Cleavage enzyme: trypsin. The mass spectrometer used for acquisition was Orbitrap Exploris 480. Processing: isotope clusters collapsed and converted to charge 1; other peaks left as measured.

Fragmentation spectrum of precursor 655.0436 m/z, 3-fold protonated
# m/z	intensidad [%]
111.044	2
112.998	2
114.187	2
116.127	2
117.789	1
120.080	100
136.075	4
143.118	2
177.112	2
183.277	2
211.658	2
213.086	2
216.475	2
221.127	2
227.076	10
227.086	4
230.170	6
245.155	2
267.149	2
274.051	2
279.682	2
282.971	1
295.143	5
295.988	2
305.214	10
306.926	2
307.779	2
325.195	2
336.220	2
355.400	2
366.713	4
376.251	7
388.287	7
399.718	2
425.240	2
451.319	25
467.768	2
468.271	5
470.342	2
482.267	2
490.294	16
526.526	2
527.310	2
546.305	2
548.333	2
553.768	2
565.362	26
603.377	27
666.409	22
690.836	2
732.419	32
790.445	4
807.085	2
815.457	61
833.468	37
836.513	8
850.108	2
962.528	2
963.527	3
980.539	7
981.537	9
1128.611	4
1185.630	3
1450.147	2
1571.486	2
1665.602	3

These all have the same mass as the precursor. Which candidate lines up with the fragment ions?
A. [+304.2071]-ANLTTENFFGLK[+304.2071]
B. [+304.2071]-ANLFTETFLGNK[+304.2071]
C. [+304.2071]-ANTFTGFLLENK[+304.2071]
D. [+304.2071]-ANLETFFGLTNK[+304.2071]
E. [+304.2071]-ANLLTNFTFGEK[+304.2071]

D fits best.

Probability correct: 0.99
Matched peaks: 120.08 (imm F) | 815.46 (b5-H2O) | 833.47 (b5) | 732.42 (b4) | 603.38 (b3) | 565.36 (y2) | 451.32 (y1) | 666.41 (y3) | 490.29 (b2) | 305.21 (whole tag) | 836.51 (y5) | 376.25 (b1) | 980.54 (b6) | 295.14 (internal FF) | 963.53 (b6-H2O M+1) | 962.53 (b6-H2O) | 325.20 (y3-NH3²⁺) | 548.33 (y2-NH3) | 267.15 (internal FF-CO)